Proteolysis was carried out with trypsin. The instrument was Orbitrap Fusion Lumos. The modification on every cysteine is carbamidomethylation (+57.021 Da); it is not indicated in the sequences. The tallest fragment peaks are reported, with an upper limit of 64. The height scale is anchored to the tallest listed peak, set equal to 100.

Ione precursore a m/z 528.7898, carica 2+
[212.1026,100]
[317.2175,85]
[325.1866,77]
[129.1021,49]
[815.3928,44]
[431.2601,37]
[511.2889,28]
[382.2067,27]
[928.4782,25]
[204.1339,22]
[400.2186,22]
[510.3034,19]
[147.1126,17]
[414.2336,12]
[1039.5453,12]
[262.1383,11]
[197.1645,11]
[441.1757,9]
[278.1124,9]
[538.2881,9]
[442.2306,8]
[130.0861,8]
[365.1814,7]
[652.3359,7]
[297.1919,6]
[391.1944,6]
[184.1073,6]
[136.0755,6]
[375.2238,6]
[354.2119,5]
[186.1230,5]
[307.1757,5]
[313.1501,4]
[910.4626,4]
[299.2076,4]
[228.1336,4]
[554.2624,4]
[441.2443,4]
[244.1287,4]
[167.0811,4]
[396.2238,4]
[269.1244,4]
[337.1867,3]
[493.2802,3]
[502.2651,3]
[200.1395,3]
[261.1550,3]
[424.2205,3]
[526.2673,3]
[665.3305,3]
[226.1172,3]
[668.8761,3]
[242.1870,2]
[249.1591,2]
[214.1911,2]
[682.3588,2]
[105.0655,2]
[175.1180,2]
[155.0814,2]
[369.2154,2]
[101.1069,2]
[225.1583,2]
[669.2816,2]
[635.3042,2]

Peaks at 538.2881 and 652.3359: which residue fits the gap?
Difference 114.0478, in line with asparagine (N) (residue mass 114.0429).

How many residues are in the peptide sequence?
Its length is 8 residues.

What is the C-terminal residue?
K = lysine.

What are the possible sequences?
KIYNYLDK (0.99)

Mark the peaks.
101.1069,a1
129.1021,y1-H2O
130.0861,y1-NH3
136.0755,imm Y
147.1126,y1
214.1911,a2
225.1583,b2-NH3
242.1870,b2
244.1287,y2-H2O
262.1383,y2
375.2238,y3
502.2651,b4-NH3
538.2881,y4
635.3042,y5-NH3
652.3359,y5
665.3305,b5-NH3
682.3588,b5
815.3928,y6
910.4626,b7
928.4782,y7